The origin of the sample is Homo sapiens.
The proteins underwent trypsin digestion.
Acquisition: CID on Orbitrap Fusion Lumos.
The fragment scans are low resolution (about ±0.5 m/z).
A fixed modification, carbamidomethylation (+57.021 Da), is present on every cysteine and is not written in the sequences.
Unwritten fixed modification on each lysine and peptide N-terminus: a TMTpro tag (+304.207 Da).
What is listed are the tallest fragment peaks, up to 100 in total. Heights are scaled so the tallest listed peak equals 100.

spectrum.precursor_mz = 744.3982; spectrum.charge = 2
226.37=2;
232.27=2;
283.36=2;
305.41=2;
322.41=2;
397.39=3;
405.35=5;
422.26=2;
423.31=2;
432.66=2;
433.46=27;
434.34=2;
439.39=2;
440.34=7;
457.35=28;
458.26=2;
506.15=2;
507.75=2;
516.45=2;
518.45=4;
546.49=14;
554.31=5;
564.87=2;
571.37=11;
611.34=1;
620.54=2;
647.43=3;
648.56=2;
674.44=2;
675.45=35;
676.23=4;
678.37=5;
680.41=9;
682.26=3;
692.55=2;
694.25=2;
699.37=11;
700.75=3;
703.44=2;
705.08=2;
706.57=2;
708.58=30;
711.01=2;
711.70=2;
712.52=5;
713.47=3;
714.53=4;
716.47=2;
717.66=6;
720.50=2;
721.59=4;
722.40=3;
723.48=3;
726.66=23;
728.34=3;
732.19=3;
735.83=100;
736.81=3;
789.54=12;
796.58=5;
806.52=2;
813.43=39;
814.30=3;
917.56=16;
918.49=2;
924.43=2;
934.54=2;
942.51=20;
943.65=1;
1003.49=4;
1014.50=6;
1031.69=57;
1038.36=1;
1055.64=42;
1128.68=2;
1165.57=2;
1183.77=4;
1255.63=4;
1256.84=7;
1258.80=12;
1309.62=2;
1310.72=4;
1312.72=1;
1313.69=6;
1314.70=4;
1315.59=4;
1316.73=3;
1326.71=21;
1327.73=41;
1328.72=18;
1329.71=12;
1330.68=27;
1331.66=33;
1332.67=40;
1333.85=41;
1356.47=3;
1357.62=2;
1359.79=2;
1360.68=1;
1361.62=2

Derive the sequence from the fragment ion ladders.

Precursor at m/z 744.3982 and 2+, hence neutral mass 1486.782 Da.

y ions: C-terminus first, starting mass water plus a proton (19.018):
y2 232.27: +213.25 = a gap (could be G + R, or N + V, in either order)
y4 457.35: +225.08 = a gap (could be P + Q, in either order)
y5 571.37: +114.02 = N
y6 699.37: +128.00 = Q
y7 813.43: +114.06 = N
y8 942.51: +129.08 = E
y9 1055.64: +113.13 = L/I
From the last y ion up to MH+: 432.15 = Q with the terminal +304.21

The b-ion series, read from the N-terminus, with a start of 1.007 (one proton):
b1 433.46: +432.45 = Q with the terminal +304.21
b2 546.49: +113.03 = L/I
b3 675.45: +128.96 = E
b4 789.54: +114.09 = N
b5 917.56: +128.02 = Q
b6 1031.69: +114.13 = N
b7 1128.68: +96.99 = P
b8 1256.84: +128.16 = Q
b9 1313.69: +56.85 = G
Going from the last b ion to the whole peptide (MH+ minus water): 156.09 = R

This spectrum was matched to QLENQNPQGR, which has a computed mass of 1486.781 Da. These steps cannot tell L from I.

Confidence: 99%
Explained peaks: precursor-H2O²⁺ (735.83); b6 (1031.69); y9 (1055.64); y7 (813.43); b3 (675.45); y4 (457.35); b1 (433.46); y8 (942.51); b5 (917.56); b2 (546.49); b4 (789.54); y5 (571.37); y6 (699.37); y4-NH3 (440.34); b8 (1256.84); b9 (1313.69); b6-NH3 (1014.50); a1 (405.35); y5-NH3 (554.31); a2 (518.45); b9 isotope (1314.70); y7 isotope (814.30); a3 (647.43); y4-H2O (439.39); y8-H2O (924.43); b1 isotope (434.34); y2 (232.27); y4 isotope (458.26); b7 (1128.68); b5 isotope (918.49); y8 isotope (943.65)